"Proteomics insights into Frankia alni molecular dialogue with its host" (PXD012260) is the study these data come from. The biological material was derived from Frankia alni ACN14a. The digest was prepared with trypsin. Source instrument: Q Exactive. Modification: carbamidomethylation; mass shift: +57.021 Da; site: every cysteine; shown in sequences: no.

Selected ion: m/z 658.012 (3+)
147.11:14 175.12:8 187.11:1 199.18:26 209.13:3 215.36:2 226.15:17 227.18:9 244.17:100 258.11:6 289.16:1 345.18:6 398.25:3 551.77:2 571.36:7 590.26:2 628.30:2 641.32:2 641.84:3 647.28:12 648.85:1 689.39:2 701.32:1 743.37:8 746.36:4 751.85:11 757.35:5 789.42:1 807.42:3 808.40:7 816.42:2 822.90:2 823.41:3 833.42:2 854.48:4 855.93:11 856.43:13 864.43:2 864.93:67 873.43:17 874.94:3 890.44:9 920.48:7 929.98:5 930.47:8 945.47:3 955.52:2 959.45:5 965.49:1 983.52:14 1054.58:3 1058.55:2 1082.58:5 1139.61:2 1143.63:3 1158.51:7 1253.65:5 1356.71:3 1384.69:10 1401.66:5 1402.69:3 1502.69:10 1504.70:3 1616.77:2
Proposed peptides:
1. LLTSRPGEEVGGGMKTDPK: secure
Modifications: none
Intensity explained: 70%
Backbone bonds with an ion: 13 of 18
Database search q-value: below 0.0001
Protein: Uncharacterized protein (FRAAL6510, Q0RBQ1)
Residues the ladder does not order: S4-R5, P6-E8, K15-T16
Fragment ions:
m/z 147.11: y(1)
m/z 199.18: a(2)
m/z 226.15: y(2)-18
m/z 227.18: b(2)
m/z 244.17: y(2)
m/z 345.18: int KTD
m/z 571.36: b(5)
m/z 807.42: b(16)(2+)
m/z 822.90: y(16)(2+)
m/z 833.42: y(8)
m/z 854.48: b(8)
m/z 855.93: b(17)-18(2+)
m/z 856.43: b(17)-17(2+)
m/z 864.43: y(17)-18(2+)
m/z 864.93: b(17)(2+)
m/z 873.43: y(17)(2+)
m/z 890.44: y(9)
m/z 929.98: y(18)(2+)
m/z 955.52: a(9)
m/z 965.49: b(9)-18
m/z 983.52: b(9)
m/z 1082.58: b(10)
m/z 1139.61: b(11)
m/z 1253.65: b(13)
m/z 1384.69: b(14)
m/z 1401.66: y(14)